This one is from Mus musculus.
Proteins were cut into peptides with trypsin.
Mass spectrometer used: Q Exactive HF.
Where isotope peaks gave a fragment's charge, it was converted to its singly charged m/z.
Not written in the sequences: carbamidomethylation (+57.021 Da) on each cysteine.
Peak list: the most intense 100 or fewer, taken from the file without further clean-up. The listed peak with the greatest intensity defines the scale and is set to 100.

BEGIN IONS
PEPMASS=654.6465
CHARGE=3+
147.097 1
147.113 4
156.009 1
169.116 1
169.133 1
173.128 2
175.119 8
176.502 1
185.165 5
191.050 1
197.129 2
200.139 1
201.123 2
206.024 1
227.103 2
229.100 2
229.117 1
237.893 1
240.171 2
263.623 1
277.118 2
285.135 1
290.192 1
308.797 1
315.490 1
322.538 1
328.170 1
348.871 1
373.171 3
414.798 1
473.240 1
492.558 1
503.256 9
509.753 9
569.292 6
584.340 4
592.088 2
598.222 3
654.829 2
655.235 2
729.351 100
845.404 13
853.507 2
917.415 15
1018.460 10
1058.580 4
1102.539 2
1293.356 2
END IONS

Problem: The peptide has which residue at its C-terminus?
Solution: Arginine (R)

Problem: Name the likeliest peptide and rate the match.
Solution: DKEPVFEVTGMPENVDR
Certainty: almost certain

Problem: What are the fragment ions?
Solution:
m/z 169.133: internal PV-CO
m/z 173.128: internal VT-CO
m/z 175.119: y1
m/z 197.129: internal PV
m/z 201.123: internal VT
m/z 227.103: b2-NH3
m/z 229.100: internal MP
m/z 229.117: internal EV
m/z 277.118: internal FE
m/z 373.171: b3
m/z 473.240: internal EPVF
m/z 503.256: y4
m/z 569.292: b5
m/z 729.351: y6
m/z 845.404: b7
m/z 917.415: y8
m/z 1018.460: y9
m/z 1102.539: b10

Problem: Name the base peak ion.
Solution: m/z 729.351 is y6: the last 6 residues (PENVDR), charge 1+.

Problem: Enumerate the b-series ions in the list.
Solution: b3, b5, b7 and b10.

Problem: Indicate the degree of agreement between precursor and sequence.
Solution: The error is -1.2 ppm relative to the theoretical m/z of 654.6473.